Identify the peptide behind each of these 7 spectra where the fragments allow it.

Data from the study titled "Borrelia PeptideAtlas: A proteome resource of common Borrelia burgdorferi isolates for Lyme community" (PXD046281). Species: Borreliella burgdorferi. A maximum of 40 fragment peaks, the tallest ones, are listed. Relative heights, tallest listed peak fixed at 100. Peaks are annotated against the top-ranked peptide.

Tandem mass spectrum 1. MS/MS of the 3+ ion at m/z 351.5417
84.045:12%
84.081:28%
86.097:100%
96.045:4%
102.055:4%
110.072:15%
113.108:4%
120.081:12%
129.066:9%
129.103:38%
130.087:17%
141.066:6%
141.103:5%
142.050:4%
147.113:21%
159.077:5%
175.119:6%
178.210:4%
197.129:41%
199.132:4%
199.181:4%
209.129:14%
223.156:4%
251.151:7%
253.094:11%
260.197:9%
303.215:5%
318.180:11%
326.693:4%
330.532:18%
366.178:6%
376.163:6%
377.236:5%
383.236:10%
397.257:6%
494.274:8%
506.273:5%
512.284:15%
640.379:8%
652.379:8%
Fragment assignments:
147.113	y1 +K
260.197	y2 +I
397.257	y3 +H
199.132	y3++
512.284	y4 +N(deam)
640.379	y5 +K
377.236	y6++ +I
129.103	y1-H2O
130.087	y1-NH3
494.274	y4-H2O
102.055	a1
223.156	int. HI-CO
251.151	int. HI
253.094	int. N(deam)H
366.178	int. N(deam)HI
84.045	imm. E-H2O
84.081	imm. K-NH3
86.097	imm. L/I
110.072	imm. H
Match: EIGIKN(deam)HIK, 0.99
Mass error: +0.6 ppm
Cleavages seen: 6 of 8

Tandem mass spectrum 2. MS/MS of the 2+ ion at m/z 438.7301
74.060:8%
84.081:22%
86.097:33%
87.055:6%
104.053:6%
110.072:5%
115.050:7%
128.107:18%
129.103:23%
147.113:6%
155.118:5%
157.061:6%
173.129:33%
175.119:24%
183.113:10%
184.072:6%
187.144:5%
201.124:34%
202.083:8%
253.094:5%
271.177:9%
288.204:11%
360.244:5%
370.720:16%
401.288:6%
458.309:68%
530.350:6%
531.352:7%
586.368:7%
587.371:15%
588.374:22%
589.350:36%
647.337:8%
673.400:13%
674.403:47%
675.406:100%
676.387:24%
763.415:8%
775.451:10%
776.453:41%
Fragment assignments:
175.119	y1 +R
288.204	y2 +I
401.288	y3 +I
458.309	y4 +G
271.177	y2-NH3
86.097	imm. L/I
87.055	imm. N
Match: (ac)-FNN(deam)GIIR, 0.95
Mass error: -5.1 ppm
Cleavages seen: 4 of 6

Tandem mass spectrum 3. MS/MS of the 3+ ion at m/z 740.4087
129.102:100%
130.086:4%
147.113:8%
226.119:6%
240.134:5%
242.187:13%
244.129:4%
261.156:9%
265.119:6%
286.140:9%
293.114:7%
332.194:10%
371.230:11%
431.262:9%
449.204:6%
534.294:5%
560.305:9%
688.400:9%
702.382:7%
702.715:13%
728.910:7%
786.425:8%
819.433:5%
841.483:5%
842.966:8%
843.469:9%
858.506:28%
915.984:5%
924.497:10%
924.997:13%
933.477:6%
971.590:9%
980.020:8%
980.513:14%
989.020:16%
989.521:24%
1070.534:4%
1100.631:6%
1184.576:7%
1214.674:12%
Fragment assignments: none made
Match: unassigned

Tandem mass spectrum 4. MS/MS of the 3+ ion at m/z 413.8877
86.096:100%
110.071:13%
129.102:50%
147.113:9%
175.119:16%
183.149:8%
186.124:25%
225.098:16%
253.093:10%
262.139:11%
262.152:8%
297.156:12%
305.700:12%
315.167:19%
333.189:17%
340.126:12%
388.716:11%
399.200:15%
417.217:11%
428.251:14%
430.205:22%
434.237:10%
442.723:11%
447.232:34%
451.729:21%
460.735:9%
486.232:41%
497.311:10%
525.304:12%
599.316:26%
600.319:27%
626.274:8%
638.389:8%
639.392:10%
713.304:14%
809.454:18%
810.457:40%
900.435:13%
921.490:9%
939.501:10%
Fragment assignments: none made
Match: unassigned

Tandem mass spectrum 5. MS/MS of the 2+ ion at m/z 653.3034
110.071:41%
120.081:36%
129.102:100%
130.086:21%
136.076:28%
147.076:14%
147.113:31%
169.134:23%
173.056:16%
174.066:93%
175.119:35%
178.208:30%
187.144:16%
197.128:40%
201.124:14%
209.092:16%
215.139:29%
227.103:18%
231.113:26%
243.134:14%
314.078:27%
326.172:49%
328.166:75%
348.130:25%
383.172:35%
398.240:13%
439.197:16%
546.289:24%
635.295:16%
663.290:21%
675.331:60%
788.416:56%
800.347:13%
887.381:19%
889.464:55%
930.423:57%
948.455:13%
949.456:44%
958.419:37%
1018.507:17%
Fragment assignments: none made
Match: no reliable match

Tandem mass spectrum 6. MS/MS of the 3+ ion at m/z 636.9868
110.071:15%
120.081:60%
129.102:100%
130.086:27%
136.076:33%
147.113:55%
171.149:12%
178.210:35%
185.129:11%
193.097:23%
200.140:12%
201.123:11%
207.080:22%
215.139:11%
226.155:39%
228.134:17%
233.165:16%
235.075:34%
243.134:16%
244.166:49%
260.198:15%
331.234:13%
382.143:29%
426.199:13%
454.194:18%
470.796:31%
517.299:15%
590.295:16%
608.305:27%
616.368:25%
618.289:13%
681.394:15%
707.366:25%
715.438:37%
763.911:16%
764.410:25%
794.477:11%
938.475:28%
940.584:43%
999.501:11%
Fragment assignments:
147.113	y1 +K
260.198	y2 +I
331.234	y3 +A
517.299	y5 +AD
616.368	y6 +V
715.438	y7 +V
940.584	y9 +PK
470.796	y9++
707.366	y13++
763.911	y14++ +I
235.075	b2 +M(ox)S
382.143	b3 +F
129.102	y1-H2O
130.086	y1-NH3
207.080	a2
185.129	int. AI
215.139	int. IE-CO
226.155	int. PK
243.134	int. IE
120.081	imm. F
764.410	y14++ isotope
Match: M(ox)SFIEDNDPKVVADAIK via the M+1 peak, 0.99
Cleavages seen: 10 of 16

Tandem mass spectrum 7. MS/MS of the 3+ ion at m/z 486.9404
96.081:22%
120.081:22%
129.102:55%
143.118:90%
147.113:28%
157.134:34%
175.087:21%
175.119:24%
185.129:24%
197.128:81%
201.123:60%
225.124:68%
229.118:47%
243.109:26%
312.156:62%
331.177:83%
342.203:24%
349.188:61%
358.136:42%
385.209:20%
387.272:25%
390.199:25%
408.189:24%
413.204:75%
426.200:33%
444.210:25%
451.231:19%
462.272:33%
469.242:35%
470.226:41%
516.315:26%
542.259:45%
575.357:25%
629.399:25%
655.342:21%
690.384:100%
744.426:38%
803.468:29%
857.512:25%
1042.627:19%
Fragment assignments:
147.113	y1 +K
349.188	y2 +W(ox)
462.272	y3 +I
575.357	y4 +L
690.384	y5 +D
803.468	y6 +I
185.129	b2 +AL
542.259	b5 +NQD
655.342	b6 +L
129.102	y1-H2O
331.177	y2-H2O
157.134	a2
342.203	int. DLI
358.136	int. NQD
Match: ALNQDLIDLIW(ox)K via the M+1 peak, 0.99
Cleavages seen: 8 of 11